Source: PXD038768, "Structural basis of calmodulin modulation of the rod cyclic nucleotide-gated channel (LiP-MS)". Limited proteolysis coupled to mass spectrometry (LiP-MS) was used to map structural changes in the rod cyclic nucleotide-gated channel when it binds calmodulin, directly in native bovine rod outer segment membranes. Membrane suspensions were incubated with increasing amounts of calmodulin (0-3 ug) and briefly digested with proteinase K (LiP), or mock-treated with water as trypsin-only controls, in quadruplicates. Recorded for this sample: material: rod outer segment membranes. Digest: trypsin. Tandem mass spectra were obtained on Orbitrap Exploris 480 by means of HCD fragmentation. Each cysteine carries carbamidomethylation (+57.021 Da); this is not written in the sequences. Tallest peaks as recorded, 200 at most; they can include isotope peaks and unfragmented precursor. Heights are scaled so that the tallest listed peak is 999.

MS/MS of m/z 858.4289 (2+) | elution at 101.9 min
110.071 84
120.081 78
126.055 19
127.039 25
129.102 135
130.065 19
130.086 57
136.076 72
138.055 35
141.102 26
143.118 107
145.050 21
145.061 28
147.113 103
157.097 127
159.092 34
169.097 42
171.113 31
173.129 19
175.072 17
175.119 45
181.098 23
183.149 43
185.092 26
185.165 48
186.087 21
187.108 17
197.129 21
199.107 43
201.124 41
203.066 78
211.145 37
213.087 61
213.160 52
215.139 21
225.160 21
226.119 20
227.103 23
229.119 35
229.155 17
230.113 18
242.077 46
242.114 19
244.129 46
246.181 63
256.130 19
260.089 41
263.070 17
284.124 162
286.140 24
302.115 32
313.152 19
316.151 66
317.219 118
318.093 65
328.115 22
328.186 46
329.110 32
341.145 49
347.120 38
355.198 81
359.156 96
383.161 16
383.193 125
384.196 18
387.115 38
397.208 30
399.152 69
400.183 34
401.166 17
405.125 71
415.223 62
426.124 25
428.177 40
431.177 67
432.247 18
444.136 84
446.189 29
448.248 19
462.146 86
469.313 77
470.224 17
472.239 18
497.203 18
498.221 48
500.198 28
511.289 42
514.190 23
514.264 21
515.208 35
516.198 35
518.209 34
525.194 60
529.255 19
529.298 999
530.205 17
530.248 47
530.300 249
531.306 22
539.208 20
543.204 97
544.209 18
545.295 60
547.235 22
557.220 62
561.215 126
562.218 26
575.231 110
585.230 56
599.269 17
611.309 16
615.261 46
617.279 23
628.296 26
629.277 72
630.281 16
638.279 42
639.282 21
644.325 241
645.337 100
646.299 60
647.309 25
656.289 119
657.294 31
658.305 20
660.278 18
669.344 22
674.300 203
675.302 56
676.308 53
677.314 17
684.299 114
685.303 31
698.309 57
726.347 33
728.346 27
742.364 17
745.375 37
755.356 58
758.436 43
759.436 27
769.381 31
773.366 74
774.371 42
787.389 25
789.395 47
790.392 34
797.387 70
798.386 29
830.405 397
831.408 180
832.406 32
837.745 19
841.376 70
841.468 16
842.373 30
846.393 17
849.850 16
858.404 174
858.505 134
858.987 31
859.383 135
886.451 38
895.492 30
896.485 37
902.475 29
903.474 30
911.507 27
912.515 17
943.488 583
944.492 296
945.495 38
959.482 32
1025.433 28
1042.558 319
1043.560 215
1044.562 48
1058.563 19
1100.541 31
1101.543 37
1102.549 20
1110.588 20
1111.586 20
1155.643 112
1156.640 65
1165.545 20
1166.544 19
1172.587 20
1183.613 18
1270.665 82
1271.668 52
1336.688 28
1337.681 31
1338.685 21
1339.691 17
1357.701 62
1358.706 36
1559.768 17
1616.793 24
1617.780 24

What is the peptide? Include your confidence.
VGSDSDLVIWDPDAVK
Certainty: 99%

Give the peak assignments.
y5	529.298
y8	943.488
y7	830.405
y9	1042.558
y8 iso1	944.492
y5 iso1	530.300
y6	644.325
y9 iso1	1043.560
b7	674.300
y7 iso1	831.408
internal PDA	284.124
a2	129.102
b2	157.097
b6	561.215
internal PDAV	383.193
b7-H2O	656.289
y3	317.219
y10	1155.643
internal AV-CO	143.118
y1	147.113
b6-H2O	543.204
b4	359.156
y11	1270.665
internal SD	203.066
b8	773.366
internal SDSD	405.125
internal DPDA	399.152
internal DSDL	431.177
internal SDL	316.151
internal DSD	318.093
y10 iso1	1156.640
y2	246.181
y4-NH3	415.223
y12	1357.701
internal DP	213.087
b8-H2O	755.356
y1-NH3	130.086
b7 iso1	675.302
internal LV	213.160
y11 iso1	1271.668
b4-H2O	341.145
y9 iso2	1044.562
internal LV-CO	185.165
b3	244.129
internal DLV	328.186
internal GSD-H2O	242.077
y5-H2O	511.289
b8 iso1	774.371
internal DL-CO	201.124
internal GSD	260.089
b5-H2O	428.177
y8 iso2	945.495
b9	886.451
internal GSDS	347.120
a8	745.375
y12 iso1	1358.706
internal DL	229.119
immonium W	159.092
internal WD	302.115
y7 iso2	832.406
internal AV	171.113
b7-H2O iso1	657.294
b5	446.189
internal GS	145.061
b6 iso1	562.218
internal DP-CO	185.092
y15	1616.793
internal DAV	286.140
internal WDPD	514.190
internal DPD	328.115
y5 iso2	531.306
internal VIWD	514.264
b3-H2O	226.119
b6-H2O iso1	544.209
internal PDAV iso1	384.196
y4	432.247
y2-NH3	229.155
y14	1559.768
internal SD-CO	175.072